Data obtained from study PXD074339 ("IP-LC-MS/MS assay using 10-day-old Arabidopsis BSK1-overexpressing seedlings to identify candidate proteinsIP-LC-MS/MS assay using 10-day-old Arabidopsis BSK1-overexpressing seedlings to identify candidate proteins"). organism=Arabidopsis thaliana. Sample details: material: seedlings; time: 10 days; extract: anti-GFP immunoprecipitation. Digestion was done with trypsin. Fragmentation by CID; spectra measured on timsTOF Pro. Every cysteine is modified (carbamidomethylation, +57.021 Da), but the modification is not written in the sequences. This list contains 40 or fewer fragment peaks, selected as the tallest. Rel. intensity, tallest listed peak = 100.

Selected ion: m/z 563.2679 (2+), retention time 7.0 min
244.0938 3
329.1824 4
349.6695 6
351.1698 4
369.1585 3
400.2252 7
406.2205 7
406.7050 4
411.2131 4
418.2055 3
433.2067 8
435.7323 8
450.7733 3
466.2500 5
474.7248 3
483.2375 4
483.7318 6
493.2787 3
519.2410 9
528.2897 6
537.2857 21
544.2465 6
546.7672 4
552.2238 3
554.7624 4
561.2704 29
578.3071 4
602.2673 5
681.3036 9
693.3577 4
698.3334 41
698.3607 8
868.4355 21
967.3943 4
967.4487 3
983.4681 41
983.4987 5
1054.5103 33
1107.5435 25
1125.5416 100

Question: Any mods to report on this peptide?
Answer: Nope.

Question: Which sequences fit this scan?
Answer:
1. AADGLHQEER, high

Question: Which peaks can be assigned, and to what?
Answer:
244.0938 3 ?
329.1824 4 ?
349.6695 6 y5(2+)
351.1698 4 ?
369.1585 3 ?
400.2252 7 ?
406.2205 7 ?
406.7050 4 ?
411.2131 4 ?
418.2055 3 ?
433.2067 8 y3
435.7323 8 ?
450.7733 3 ?
466.2500 5 ?
474.7248 3 ?
483.2375 4 y8-H2O(2+)
483.7318 6 y8-NH3(2+)
493.2787 3 ?
519.2410 9 y9-NH3(2+)
528.2897 6 ?
537.2857 21 ?
544.2465 6 y4-NH3
546.7672 4 ?
552.2238 3 ?
554.7624 4 p-NH3(2+)
561.2704 29 y4
578.3071 4 ?
602.2673 5 ?
681.3036 9 y5-NH3
693.3577 4 ?
698.3334 41 y5
698.3607 8 ?
868.4355 21 y7
967.3943 4 ?
967.4487 3 ?
983.4681 41 y8
983.4987 5 ?
1054.5103 33 y9
1107.5435 25 ?
1125.5416 100 p